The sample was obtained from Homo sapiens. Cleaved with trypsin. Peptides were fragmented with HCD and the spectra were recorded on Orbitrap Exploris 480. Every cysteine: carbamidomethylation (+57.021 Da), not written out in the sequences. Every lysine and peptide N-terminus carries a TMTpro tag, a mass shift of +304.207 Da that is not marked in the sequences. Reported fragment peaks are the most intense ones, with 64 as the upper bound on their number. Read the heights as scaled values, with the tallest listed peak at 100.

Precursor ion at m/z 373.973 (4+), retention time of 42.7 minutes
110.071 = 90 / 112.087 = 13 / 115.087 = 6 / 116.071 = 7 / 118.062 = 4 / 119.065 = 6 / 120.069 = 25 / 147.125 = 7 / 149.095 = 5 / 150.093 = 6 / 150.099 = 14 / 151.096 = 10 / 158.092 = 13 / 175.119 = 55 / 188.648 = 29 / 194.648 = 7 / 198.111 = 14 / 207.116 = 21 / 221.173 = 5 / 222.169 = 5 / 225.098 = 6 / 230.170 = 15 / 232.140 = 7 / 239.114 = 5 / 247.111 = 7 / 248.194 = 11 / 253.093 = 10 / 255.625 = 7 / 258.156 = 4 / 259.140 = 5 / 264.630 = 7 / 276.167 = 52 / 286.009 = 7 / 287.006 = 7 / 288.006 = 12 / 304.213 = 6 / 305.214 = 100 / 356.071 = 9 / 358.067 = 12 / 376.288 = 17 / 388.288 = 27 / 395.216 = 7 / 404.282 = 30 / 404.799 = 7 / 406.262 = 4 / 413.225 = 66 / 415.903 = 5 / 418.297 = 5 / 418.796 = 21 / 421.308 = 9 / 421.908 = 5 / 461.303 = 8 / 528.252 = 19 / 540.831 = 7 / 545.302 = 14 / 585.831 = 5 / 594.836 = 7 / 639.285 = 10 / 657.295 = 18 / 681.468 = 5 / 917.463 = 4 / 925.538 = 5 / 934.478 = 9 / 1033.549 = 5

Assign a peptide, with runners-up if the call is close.
VKEDHTR
Reliability: very high, 99%
Close rivals: n/a

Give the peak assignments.
175.119 → y1
276.167 → y2
413.225 → y3
207.116 → y3^2+
528.252 → y4
264.630 → y4^2+
657.295 → y5
545.302 → y6^2+
404.282 → b1
418.796 → b2^2+
540.831 → b4^2+
158.092 → y1-NH3
258.156 → y2-H2O
259.140 → y2-NH3
395.216 → y3-H2O
198.111 → y3-H2O^2+
255.625 → y4-H2O^2+
639.285 → y5-H2O
376.288 → a1
225.098 → int DH-CO
239.114 → int HT
253.093 → int DH
110.071 → H immonium
112.087 → R-NH3 immonium
305.214 → cleaved tag

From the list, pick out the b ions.
b1, b2 and b4.

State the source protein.
Polypeptide N-acetylgalactosaminyltransferase 16 (GALNT16, Q8N428), residues 228 to 234.

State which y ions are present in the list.
y1, y2, y3, y4, y5 and y6.

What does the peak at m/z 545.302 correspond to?
The peak at m/z 545.302 belongs to y6^2+, i.e. the last 6 residues (KEDHTR), charge 2+.